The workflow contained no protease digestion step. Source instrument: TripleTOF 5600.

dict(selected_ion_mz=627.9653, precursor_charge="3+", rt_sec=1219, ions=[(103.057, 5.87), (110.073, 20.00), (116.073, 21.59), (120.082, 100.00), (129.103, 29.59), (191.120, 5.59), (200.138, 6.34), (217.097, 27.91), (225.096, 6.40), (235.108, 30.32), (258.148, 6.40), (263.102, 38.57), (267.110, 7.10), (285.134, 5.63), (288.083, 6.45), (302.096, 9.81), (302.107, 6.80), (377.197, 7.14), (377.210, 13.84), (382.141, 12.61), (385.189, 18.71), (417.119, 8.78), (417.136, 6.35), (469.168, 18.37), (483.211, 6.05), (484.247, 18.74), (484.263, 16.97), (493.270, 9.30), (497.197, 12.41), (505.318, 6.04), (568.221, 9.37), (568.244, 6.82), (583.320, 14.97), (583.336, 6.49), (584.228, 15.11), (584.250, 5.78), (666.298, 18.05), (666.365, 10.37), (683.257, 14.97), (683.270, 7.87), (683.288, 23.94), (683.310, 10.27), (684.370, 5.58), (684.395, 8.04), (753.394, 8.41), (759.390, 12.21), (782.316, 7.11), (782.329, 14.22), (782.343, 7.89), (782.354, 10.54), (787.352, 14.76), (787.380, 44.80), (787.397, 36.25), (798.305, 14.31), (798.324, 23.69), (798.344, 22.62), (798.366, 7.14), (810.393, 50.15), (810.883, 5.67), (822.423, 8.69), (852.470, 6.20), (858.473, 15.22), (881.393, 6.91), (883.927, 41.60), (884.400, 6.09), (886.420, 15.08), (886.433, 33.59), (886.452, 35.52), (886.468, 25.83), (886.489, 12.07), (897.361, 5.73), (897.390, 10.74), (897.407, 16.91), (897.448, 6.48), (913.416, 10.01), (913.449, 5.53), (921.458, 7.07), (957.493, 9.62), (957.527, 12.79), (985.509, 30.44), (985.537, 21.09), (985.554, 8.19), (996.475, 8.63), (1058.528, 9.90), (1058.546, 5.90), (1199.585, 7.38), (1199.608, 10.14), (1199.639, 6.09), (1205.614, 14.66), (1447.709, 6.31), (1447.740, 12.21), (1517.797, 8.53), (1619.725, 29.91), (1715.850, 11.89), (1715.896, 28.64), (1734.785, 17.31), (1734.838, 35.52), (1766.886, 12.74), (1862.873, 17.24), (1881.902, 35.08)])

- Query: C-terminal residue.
  T, that is, threonine.

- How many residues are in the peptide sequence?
  16 amino acid residues.

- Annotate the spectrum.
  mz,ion
377.197,y3
505.318,y4
822.423,y7
921.458,y8
1058.528,y9
1205.614,y10
1447.740,y12
1619.725,y14
810.393,y14(2+)
1734.785,y15
263.102,b2
302.107,b3-18
417.136,b4-18
235.108,a2
288.083,DGD internal
302.096,GDE internal
417.119,DGDE internal
110.073,H immonium
120.082,F immonium
810.883,y14(2+) 13C

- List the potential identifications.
  FDGDEIFHVDMAKKET, 0.99

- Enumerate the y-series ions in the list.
  y3, y4, y7, y8, y9, y10, y12, y14 and y15.

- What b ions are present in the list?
  b2.